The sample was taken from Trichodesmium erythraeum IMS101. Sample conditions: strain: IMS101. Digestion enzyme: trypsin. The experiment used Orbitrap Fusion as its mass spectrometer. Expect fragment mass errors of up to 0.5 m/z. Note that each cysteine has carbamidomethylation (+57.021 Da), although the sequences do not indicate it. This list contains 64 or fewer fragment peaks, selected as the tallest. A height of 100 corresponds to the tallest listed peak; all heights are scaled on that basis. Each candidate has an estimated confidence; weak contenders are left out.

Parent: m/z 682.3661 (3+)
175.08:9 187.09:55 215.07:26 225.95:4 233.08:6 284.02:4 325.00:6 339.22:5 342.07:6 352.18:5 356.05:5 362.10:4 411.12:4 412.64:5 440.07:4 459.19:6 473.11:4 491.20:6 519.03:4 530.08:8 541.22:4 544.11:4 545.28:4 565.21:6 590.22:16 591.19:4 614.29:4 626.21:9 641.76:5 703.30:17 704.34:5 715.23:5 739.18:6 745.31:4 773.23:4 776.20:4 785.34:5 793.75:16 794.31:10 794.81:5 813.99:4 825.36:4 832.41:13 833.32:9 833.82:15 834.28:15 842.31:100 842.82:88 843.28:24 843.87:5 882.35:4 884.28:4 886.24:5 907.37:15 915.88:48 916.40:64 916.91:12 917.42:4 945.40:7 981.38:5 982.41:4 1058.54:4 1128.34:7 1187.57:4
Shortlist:
  TIFPGGREEILEIMQGVR [99%]
PTMs: none | Elemental formula: C90H149N25O27S | Calculated monoisotopic mass: 2044.0775 Da | Explained intensity: 50% | Bond coverage: 9 of 17 | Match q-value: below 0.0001 | Precursor neutral mass: 2044.076 Da
Fragment annotation: 175.08 = y1, 187.09 = a2, 215.07 = b2, 352.18 = y6(2+), 362.10 = b3, 590.22 = y5, 591.19 = y5 13C, 703.30 = y6, 704.34 = y6 13C, 793.75 = y14(2+) or b14(2+), 832.41 = y7, 833.32 = y7 13C, 833.82 = y15-NH3(2+) or y15-H2O(2+), 842.31 = y15(2+), 907.37 = y16-NH3(2+) or y16-H2O(2+), 916.40 = y16(2+), 945.40 = y8, 1058.54 = y9, 1187.57 = y10